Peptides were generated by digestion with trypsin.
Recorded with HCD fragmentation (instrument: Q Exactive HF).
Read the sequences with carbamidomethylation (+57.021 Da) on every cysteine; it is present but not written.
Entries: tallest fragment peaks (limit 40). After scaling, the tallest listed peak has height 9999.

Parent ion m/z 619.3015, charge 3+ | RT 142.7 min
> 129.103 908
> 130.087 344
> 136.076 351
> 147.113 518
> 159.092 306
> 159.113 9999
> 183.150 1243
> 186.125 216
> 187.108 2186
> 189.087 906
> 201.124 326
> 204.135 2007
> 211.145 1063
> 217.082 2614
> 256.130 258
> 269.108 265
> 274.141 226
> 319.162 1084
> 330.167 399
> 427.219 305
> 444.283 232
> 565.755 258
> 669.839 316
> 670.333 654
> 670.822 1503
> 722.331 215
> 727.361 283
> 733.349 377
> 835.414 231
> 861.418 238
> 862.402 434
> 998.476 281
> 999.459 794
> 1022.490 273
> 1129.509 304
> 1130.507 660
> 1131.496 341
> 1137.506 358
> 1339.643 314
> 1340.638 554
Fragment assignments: {"147.113": "y1 +K", "204.135": "y2 +G", "319.162": "y3 +N(+0.98)", "733.349": "y6 +DWL", "862.402": "y7 +Q(+0.98)", "999.459": "y8 +H", "1130.507": "y9 +M", "565.755": "y9 2+", "1340.638": "y11 +PI", "670.822": "y11 2+", "727.361": "y12 2+ +L", "835.414": "y14 2+ +SE", "187.108": "b2 +SV", "274.141": "b3 +S", "129.103": "y1-H2O", "130.087": "y1-NH3", "186.125": "y2-H2O", "256.130": "b3-H2O", "159.113": "a2", "183.150": "LP-CO internal", "189.087": "SE-CO internal", "211.145": "LP internal", "217.082": "SE internal", "269.108": "MH internal", "330.167": "SEL internal", "427.219": "SELP internal", "159.092": "immonium W"}
Candidate sequences:
- SVSELPIMHQ(+0.98)DWLN(+0.98)GK: 98%
PTMs: deamidation on Q10 and deamidation on N14; Mass error: +0.3 ppm; Bonds covered: 11 of 15; Order not fixed by the main ion series: S1-V2, P6-I7, D11-L13